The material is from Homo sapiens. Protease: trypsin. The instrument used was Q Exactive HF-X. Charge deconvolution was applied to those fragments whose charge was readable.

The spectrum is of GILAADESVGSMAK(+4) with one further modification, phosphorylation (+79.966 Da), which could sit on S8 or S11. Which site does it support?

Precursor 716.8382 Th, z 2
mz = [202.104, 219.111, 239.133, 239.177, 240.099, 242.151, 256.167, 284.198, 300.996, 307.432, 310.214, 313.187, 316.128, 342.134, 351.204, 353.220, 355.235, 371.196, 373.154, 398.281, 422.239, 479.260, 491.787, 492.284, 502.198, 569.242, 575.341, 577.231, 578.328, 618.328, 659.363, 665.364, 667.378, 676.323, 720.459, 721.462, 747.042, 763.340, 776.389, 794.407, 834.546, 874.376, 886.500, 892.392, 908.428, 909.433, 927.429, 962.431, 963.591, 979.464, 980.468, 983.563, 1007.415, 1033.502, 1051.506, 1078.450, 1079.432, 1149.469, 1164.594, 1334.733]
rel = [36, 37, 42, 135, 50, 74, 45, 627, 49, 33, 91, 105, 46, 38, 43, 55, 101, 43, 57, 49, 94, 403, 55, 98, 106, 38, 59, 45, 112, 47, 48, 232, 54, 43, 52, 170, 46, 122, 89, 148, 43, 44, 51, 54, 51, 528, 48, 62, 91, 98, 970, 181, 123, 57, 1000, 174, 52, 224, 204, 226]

The site is S11, that is, GILAADESVGS(ph)MAK(+4). The modification must be on S11, not on S8, to fit y5 at 577.231 and y6 at 676.323.

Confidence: 0.99
Fragment annotation:
* 1051.506 = y11-H3PO4
* 980.468 = y10-H3PO4
* 284.198 = b3
* 909.433 = y9-H3PO4
* 479.260 = y5-H3PO4
* 665.364 = y7-H3PO4
* 1149.469 = y11
* 1164.594 = y12-H3PO4
* 1078.450 = y10
* 794.407 = y8-H3PO4
* 1007.415 = y9
* 763.340 = y7
* 578.328 = y6-H3PO4
* 502.198 = y4-H2O
* 355.235 = b4
* 422.239 = y4-H3PO4
* 353.220 = y3
* 892.392 = y8
* 256.167 = internal LAA
* 577.231 = y5
* 874.376 = y8-H2O
* 676.323 = y6
* 371.196 = internal LAAD